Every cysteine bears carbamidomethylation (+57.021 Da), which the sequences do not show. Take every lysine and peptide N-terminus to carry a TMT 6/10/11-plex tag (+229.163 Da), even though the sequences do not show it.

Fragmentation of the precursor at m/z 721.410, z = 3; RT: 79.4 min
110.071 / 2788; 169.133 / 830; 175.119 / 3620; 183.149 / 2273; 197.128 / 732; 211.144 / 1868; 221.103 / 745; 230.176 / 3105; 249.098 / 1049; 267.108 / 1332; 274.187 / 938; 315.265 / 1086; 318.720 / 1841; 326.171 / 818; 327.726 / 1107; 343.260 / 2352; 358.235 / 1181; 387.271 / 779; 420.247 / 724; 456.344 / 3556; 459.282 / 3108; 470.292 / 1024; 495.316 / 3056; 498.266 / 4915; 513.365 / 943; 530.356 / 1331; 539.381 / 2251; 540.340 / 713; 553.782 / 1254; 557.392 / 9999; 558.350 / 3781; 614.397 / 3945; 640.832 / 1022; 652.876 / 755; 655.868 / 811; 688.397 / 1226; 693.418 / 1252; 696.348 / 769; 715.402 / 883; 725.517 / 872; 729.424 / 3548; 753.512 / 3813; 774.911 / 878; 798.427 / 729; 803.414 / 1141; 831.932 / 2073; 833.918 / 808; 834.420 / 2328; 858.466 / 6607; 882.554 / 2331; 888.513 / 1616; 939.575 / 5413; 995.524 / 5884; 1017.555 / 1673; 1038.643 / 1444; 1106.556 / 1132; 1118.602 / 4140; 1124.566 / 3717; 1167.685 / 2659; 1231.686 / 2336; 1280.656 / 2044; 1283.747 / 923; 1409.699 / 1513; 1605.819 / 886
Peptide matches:
* LLTPVEGVEHEDNLIVR (0.99)
Mods: only the fixed ones | Explained intensity: 52% | Cleavages seen: 13 of 16 | Protein match: 4-diphosphocytidyl-2-C-methyl-D-erythritol kinase (ispE, P62616) | Residues: 53-69
What each peak is:
y1 175.119
y2 274.187
y3 387.271
y5 614.397
y6 729.424
y7 858.466
y8 995.524
y8²⁺ 498.266
y9 1124.566
y11 1280.656
y11²⁺ 640.832
y12 1409.699
y14 1605.819
y14²⁺ 803.414
b5 753.512
b6 882.554
b7 939.575
b8 1038.643
b9 1167.685
b10²⁺ 652.876
b12²⁺ 774.911
b13²⁺ 831.932
y9-H2O 1106.556
y9-H2O²⁺ 553.782
y12-H2O²⁺ 696.348
parent-H2O³⁺ 715.402
int(PV-CO) 169.133
int(PV) 197.128
int(EH-H2O) 249.098
int(EH) 267.108
int(PVE) 326.171
Imm-H 110.071

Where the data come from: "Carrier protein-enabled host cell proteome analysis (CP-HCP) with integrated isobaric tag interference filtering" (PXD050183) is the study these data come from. In terms of species, the sample is from Escherichia coli. Experimental condition: strain: DH5-alpha; material: cell lysate digest; medium: LB broth. The protease here was trypsin. These are HCD spectra acquired on Orbitrap Fusion.